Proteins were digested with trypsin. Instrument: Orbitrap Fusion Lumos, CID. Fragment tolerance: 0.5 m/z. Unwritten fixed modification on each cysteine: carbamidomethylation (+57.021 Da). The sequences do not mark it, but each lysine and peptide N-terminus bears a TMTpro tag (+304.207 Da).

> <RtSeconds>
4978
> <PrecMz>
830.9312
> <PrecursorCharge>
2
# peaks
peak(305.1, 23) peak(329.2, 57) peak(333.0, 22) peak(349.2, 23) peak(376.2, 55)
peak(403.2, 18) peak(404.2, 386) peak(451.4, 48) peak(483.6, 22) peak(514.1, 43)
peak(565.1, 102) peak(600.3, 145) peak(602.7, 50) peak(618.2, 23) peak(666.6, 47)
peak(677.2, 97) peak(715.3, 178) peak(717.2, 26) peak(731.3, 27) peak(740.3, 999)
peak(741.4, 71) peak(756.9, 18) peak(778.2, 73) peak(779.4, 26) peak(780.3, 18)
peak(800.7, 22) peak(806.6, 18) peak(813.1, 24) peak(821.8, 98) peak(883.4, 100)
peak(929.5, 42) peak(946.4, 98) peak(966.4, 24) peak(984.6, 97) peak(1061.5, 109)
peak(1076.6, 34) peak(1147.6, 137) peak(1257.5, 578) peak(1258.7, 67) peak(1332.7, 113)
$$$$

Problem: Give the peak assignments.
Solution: y2 = 329.2, y4 = 514.1, y5 = 677.2, y6 = 778.2, y8 = 946.4, y9 = 1061.5, y11 = 1257.5, b1 = 404.2, b3 = 600.3, b4 = 715.3, b6 = 883.4, b7 = 984.6, b8 = 1147.6, b10 = 1332.7, y8-NH3 = 929.5, b7-H2O = 966.4, a1 = 376.2, precursor-H2O(2+) = 821.8, y6 13C = 779.4, y11 13C = 1258.7

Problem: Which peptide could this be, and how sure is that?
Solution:
#1 VPVDPATYGQFY: high

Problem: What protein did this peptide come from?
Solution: Gelsolin (GSN, P06396), residues 458 to 469; number of other genes with the same peptide: 1.

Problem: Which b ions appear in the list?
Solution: b1, b3, b4, b6, b7, b8 and b10.

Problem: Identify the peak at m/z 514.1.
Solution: For m/z 514.1, the assignment is y4: the last 4 residues (GQFY), charge 1+.

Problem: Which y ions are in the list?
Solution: y2, y4, y5, y6, y8, y9 and y11.